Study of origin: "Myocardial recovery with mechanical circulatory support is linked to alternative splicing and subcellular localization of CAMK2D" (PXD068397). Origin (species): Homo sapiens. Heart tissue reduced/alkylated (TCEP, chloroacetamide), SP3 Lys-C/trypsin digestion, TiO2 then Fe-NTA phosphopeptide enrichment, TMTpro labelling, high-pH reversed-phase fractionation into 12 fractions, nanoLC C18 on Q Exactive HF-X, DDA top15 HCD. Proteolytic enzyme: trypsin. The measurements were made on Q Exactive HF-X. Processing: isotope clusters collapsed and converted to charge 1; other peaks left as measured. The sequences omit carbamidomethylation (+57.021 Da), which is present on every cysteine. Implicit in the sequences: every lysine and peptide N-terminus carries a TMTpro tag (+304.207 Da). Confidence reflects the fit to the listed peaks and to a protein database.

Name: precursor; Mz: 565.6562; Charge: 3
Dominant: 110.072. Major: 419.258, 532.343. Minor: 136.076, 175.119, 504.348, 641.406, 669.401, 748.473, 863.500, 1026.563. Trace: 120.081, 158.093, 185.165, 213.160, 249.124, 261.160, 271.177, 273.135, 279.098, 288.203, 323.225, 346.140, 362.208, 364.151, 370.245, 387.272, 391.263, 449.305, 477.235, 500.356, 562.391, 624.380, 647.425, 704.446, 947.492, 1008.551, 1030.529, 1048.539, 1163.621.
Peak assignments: 175.119 [y1], 288.203 [y2], 387.272 [y3], 500.356 [y4], 647.425 [y5], 748.473 [y6], 863.500 [y7], 1026.563 [y8], 1163.621 [y9], 419.258 [b1], 532.343 [b2], 669.401 [b3], 947.492 [b5], 1048.539 [b6], 158.093 [y1-NH3], 271.177 [y2-NH3], 370.245 [y3-NH3], 1008.551 [y8-H2O], 1030.529 [b6-H2O], 391.263 [a1], 504.348 [a2], 641.406 [a3], 185.165 [internal-LV-CO], 213.160 [internal-LV], 249.124 [internal-TF], 261.160 [internal-FL], 279.098 [internal-YD], 346.140 [internal-DTF-H2O], 362.208 [internal-TFL], 364.151 [internal-DTF], 477.235 [internal-DTFL], 110.072 [imm. H], 120.081 [imm. F], 136.076 [imm. Y]
Candidate: NLHYDTFLVIR - 99%
Explained intensity: 97%; Backbone bonds with an ion: 10 of 10; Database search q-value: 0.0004; Species: Homo sapiens; Residues whose order the peaks leave open: none